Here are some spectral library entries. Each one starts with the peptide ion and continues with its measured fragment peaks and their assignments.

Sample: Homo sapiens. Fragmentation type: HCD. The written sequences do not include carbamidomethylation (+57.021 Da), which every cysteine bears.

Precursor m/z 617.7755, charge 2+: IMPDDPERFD
120.08,2 (immonium F);
124.11,2;
129.10,2;
147.11,1;
169.13,34;
172.12,1;
185.09,9 (int(PD-CO));
199.18,2;
213.09,11 (int(PD));
213.99,1;
217.14,33 (a2);
245.13,5 (b2);
251.15,1;
273.03,3;
281.11,1 (y2);
284.01,2;
297.03,2;
315.04,4;
327.13,1;
328.11,20 (int(PDD));
366.18,2;
383.20,4 (int(PER));
429.19,4;
437.22,6 (y3);
450.68,1;
486.71,4 (y8-H2O²⁺);
495.71,54 (y8²⁺);
496.99,2;
530.28,2 (int(PERF));
548.29,2;
566.26,2 (y4);
663.31,100 (y5);
760.33,2 (y6-H2O);
778.34,27 (y6);
857.39,2;
875.38,1;
893.37,25 (y7);
990.42,52 (y8);
1121.46,2 (y9);
1220.37,1
How sure: firm

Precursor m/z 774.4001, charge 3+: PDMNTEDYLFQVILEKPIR
120.08,60 (immonium F);
136.08,21 (immonium Y);
175.12,17 (y1);
185.09,24 (a2);
213.09,70 (b2);
276.13,27 (int(FQ));
344.13,16 (b3);
378.24,10 (y6²⁺);
385.26,46 (y3);
434.78,20 (y7²⁺);
458.17,19 (b4);
484.32,9 (y8²⁺);
513.35,56 (y4);
621.88,14 (y10²⁺);
642.39,57 (y5);
688.26,10 (b6);
755.48,88 (y6);
759.96,9 (y12²⁺);
760.46,10 (y12²⁺+i);
768.73,11 (parent-NH3³⁺);
803.29,25 (b7);
817.47,10 (y13²⁺);
868.56,100 (y7);
881.99,13 (y14²⁺);
932.51,14 (y15²⁺);
949.33,13 (b8-NH3);
966.35,22 (b8);
967.63,56 (y8);
989.54,13 (y16²⁺);
990.04,18 (y16²⁺+i);
1055.06,12 (y17²⁺);
1055.56,18 (y17²⁺+i);
1061.42,9 (b9-H2O);
1062.42,13 (b9-NH3);
1079.44,34 (b9);
1095.69,41 (y9);
1112.58,10 (y18²⁺);
1113.07,16 (y18²⁺+i);
1242.76,35 (y10);
1355.85,9 (y11)
How sure: firm